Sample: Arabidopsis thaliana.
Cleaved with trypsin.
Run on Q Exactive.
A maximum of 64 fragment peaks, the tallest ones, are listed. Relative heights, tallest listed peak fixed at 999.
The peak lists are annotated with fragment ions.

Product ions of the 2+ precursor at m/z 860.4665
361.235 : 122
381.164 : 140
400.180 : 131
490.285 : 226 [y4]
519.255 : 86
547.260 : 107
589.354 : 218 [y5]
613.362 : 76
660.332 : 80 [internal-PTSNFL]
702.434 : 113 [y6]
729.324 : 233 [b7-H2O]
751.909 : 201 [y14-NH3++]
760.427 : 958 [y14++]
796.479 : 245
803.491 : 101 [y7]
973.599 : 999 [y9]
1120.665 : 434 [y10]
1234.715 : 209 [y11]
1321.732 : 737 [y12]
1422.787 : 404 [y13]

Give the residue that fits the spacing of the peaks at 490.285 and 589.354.
The peaks are 99.069 apart, matching valine (V) with residue mass 99.068.

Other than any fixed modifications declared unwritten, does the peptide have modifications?
None.

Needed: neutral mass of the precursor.
Computed: 1718.918 Da. Method: (m/z − 1.00728) × 2.

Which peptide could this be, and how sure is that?
EAPTSNFLGTLVELTK (almost certain)

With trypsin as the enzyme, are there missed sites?
Zero missed sites.